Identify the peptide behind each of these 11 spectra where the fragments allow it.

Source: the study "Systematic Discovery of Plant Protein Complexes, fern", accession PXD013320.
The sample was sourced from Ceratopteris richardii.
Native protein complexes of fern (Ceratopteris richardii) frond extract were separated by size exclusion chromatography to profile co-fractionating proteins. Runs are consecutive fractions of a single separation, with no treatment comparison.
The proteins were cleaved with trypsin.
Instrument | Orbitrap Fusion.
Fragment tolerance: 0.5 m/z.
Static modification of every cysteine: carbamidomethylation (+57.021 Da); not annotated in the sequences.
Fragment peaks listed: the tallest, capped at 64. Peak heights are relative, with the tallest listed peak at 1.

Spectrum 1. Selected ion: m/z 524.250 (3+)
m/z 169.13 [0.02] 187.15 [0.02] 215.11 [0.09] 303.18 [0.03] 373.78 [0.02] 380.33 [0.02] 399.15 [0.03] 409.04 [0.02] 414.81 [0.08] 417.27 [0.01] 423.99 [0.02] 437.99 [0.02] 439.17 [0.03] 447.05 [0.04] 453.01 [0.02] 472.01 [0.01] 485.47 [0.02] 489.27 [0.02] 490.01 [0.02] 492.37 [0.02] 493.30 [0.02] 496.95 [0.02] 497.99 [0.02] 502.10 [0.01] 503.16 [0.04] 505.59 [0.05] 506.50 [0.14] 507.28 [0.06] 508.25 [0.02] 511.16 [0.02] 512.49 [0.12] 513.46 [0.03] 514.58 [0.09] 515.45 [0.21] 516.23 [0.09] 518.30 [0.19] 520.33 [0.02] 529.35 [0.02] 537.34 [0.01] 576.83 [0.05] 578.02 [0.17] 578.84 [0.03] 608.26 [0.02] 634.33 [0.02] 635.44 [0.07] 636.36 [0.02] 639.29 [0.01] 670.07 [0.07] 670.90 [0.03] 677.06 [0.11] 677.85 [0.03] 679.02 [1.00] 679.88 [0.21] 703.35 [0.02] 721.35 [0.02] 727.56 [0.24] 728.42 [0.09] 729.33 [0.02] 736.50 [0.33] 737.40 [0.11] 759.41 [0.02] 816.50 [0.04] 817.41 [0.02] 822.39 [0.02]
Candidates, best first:
1) VDSDDPAAGVDPEKR, probability 0.95
Chemical formula: C64H103N19O27
Calculated mass: 1569.7271 Da
Interpreted peaks:
a2+: 187.15
b2+: 215.11
y2+: 303.18
b4-H2O+: 399.15
b9++: 414.81
parent-H2O+++: 518.30
y10++: 520.33
y11++: 578.02
y13++: 679.02
y14-H2O++: 727.56
y14++: 736.50

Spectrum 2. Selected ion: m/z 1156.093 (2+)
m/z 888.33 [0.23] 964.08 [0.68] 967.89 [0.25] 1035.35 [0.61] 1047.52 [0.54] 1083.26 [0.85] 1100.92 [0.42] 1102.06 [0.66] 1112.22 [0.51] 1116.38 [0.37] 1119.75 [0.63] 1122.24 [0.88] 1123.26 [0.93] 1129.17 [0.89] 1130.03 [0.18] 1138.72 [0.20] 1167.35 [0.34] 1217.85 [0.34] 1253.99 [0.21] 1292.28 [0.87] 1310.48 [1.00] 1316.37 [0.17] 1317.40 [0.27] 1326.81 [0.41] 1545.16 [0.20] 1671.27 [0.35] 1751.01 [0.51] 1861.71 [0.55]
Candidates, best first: none found

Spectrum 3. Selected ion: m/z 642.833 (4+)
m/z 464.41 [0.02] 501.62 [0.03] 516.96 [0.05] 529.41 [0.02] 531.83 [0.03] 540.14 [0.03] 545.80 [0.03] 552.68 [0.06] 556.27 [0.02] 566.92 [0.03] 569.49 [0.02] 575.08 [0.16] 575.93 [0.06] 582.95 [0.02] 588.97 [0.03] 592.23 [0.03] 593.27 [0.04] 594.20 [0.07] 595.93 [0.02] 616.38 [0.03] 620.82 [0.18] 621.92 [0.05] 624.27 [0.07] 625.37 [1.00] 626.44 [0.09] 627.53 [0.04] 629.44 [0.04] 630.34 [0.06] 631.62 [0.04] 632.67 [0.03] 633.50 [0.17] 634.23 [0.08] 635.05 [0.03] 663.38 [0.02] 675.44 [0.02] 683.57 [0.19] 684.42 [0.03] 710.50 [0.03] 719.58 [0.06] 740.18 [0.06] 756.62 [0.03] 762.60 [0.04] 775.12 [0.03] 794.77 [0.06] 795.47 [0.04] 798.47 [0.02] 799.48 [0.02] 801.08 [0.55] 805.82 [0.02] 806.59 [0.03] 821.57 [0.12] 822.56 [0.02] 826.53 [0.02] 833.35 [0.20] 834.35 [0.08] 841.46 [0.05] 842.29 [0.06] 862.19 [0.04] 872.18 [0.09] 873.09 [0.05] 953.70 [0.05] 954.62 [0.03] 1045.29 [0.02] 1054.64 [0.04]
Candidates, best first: unknown

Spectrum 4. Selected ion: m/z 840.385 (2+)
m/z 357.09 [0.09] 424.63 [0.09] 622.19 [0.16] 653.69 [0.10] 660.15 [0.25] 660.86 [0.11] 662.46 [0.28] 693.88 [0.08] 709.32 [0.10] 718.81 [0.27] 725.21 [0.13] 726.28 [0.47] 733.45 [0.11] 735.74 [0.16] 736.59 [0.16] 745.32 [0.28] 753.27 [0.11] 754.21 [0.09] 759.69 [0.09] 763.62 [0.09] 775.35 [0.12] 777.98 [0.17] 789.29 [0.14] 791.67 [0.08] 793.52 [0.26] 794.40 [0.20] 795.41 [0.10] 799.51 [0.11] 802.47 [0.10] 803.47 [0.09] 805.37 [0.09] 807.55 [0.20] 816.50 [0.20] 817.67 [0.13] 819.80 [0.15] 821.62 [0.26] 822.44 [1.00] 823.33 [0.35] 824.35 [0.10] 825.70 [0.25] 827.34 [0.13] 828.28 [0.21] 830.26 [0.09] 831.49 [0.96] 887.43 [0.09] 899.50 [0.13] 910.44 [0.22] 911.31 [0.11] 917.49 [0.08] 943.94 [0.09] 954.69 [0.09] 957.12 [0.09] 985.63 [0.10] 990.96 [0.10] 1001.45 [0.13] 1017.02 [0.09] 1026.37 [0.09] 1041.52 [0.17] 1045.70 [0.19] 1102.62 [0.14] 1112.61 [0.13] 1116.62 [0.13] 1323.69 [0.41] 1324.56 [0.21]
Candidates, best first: no confident match

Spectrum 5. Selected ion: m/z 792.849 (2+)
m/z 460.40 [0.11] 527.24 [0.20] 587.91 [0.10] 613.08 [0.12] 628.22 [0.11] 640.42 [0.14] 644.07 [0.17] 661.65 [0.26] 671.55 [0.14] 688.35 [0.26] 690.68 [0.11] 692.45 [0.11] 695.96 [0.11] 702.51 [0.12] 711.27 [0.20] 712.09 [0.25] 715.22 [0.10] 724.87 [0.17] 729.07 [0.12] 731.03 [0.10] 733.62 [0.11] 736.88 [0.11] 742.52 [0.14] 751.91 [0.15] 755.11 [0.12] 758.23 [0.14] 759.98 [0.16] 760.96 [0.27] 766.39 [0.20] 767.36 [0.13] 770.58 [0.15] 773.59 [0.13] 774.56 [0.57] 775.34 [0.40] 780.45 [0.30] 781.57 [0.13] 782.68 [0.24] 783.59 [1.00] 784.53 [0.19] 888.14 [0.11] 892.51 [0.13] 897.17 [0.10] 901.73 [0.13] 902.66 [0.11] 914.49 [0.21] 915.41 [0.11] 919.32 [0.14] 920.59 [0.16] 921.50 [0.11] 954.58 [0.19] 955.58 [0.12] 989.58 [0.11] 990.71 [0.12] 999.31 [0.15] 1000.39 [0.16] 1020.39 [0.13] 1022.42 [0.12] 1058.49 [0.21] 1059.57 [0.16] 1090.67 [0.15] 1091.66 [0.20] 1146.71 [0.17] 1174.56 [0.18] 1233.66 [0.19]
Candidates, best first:
1) M[Oxidation]GFSGSTNFIWQHG, probability 0.80
Interpreted peaks:
y4+: 527.24
y5+: 640.42
b8-H2O+: 780.45
b8-H2O+ M+1: 781.57
parent-H2O++: 783.59
b10+: 1058.49
b10+ M+1: 1059.57
y10+: 1146.71
y11+: 1233.66

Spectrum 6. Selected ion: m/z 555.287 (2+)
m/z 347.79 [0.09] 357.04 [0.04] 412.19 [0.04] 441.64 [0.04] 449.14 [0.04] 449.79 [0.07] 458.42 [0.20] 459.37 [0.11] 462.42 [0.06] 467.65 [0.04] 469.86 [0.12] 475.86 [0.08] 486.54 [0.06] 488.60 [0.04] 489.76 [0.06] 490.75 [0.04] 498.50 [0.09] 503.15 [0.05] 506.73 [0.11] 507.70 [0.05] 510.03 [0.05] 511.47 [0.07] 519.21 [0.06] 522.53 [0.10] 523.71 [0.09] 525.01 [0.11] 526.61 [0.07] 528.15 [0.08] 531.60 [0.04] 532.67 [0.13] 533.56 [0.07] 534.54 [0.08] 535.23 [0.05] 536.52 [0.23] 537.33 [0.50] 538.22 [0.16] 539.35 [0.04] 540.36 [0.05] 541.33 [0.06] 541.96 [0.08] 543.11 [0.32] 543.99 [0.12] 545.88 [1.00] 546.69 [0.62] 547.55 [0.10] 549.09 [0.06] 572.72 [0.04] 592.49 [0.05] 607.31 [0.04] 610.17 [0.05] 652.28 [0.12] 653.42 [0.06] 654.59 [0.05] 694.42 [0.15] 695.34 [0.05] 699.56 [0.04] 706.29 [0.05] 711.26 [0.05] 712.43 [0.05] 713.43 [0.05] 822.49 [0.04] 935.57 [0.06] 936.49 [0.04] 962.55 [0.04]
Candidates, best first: unidentified

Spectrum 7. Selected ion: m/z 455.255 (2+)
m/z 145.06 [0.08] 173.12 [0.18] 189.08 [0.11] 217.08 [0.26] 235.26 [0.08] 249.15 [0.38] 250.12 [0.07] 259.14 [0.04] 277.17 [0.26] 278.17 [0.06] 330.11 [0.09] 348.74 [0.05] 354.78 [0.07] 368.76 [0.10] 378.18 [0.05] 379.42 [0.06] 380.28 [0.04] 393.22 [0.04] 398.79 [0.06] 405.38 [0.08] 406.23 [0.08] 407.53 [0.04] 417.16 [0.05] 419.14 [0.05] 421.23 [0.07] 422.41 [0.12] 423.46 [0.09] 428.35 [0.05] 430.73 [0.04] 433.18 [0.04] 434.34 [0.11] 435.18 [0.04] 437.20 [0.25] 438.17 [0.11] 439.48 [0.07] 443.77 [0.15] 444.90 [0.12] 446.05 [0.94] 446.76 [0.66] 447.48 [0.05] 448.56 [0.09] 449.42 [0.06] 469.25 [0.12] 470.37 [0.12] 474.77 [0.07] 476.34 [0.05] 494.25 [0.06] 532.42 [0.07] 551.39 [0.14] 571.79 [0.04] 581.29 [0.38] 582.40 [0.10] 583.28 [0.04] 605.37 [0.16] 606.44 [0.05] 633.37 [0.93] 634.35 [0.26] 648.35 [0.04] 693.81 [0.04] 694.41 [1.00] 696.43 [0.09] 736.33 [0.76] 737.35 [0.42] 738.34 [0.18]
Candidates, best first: unidentified

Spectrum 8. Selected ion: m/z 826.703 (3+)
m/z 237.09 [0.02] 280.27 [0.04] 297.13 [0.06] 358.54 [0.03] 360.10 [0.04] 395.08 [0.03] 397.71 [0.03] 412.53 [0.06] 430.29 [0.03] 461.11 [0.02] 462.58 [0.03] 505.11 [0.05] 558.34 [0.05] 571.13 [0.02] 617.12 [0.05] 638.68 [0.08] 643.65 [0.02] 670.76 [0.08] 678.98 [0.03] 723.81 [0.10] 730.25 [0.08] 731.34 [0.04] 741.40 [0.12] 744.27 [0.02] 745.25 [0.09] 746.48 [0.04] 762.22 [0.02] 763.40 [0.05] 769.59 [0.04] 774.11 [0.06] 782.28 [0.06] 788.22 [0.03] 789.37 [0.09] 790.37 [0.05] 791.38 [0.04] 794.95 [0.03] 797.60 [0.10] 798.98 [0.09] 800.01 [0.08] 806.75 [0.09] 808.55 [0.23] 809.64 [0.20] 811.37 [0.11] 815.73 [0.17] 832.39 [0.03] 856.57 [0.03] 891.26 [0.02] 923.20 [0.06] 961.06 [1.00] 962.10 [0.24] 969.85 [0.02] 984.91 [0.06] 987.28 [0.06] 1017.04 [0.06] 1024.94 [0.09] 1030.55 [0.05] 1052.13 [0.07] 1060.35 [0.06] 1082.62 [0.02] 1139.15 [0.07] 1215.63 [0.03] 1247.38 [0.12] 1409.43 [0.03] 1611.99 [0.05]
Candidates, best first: no peptide assigned

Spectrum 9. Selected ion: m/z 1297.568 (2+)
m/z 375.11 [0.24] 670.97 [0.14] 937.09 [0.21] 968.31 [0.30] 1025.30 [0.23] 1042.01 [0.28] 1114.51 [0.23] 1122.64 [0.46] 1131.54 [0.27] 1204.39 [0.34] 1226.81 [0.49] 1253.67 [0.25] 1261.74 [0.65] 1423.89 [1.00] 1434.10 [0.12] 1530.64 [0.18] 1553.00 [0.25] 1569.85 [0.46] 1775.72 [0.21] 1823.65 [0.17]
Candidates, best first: no reliable match

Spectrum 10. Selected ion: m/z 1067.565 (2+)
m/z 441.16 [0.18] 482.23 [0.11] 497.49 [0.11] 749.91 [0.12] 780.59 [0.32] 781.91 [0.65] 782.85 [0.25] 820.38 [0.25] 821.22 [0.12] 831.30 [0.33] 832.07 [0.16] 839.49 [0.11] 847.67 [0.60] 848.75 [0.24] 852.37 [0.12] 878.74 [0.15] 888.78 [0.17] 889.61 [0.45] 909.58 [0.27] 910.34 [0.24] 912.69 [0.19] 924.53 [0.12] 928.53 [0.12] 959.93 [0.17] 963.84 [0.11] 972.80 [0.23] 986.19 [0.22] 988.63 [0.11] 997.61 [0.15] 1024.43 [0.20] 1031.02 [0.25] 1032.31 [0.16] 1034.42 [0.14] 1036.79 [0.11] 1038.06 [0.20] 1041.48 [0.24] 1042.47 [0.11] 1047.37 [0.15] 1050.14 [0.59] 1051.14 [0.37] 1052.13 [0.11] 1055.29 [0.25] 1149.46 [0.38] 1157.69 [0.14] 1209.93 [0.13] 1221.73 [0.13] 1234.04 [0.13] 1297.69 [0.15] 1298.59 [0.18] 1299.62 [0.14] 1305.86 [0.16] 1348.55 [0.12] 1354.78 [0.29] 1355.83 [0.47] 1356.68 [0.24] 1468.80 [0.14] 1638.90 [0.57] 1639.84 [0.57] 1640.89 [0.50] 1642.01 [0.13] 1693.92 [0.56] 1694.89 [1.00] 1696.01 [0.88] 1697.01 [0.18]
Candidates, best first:
1) AAQGLPELGPLEFYGFLSPK, probability 0.35
Interpreted peaks:
b5+: 441.16
b8+: 780.59
b9-NH3+: 820.38
b9-NH3+ M+1: 821.22
y15++: 847.67
y19++: 1032.31
y11+: 1297.69
b13-H2O+: 1305.86
y12+: 1354.78
b14-H2O+: 1468.80
y15+: 1693.92

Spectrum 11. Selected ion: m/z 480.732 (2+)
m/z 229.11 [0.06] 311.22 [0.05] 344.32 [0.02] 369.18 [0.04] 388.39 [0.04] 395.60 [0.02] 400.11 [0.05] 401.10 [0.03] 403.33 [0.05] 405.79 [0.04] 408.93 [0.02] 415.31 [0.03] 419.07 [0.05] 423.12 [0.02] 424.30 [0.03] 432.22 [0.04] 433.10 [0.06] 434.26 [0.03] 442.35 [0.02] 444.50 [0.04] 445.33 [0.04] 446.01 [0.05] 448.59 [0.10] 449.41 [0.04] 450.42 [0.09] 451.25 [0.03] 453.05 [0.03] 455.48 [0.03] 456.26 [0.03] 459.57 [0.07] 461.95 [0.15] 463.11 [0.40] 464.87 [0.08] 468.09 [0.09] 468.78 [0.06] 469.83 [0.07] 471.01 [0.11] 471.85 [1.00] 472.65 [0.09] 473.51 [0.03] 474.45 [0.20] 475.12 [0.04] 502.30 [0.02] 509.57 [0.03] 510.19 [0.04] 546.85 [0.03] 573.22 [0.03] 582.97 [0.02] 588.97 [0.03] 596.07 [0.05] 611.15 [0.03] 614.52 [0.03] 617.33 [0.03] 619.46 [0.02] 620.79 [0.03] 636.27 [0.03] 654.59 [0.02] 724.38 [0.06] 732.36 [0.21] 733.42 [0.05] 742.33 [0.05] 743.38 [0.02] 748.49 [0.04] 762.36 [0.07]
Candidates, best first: no confident match